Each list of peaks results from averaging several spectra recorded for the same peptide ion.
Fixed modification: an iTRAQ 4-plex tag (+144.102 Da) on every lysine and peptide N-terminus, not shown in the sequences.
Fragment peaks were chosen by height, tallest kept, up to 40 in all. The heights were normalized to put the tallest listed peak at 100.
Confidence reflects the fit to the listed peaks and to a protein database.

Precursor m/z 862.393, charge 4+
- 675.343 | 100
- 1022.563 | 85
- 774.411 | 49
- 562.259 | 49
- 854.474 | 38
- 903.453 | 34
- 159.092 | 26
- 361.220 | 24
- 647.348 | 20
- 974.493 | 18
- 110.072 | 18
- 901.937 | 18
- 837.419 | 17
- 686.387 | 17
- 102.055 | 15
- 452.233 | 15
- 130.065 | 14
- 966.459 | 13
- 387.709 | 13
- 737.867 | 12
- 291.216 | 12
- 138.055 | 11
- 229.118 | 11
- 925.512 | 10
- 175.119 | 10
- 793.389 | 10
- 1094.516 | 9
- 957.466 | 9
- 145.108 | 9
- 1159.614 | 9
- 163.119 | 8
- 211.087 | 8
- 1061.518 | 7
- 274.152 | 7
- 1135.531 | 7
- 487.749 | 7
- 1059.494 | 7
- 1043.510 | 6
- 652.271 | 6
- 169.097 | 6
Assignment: ESSGGLVEASTS(ph)WEEAQGEEHPAPAPLDVSR 75%; else ESSGGLVEAST(ph)SWEEAQGEEHPAPAPLDVSR 15%; else ESSGGLVEAS(ph)TSWEEAQGEEHPAPAPLDVSR 10%
Too few site-determining ions to place the modification firmly.
Organism: Mus musculus
What each peak is (first sequence): b6 (675.343), y10 (1022.563), b7 (774.411), b5 (562.259), y8 (854.474), b8 (903.453), W immonium (159.092), y3 (361.220), a6 (647.348), b9 (974.493), H immonium (110.072), y17^2+ (901.937), y16^2+ (837.419), y6 (686.387), E immonium (102.055), y18^2+ (966.459), y14^2+ (737.867), internal VE (229.118), y9 (925.512), y1 (175.119), y15-NH3^2+ (793.389), intact tag (145.108), y11 (1159.614), b10 (1061.518), b1 (274.152), y19^2+ (1059.494), b10-H2O (1043.510), internal PA (169.097)

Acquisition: Sample species: Mus musculus. Fragmentation type: HCD.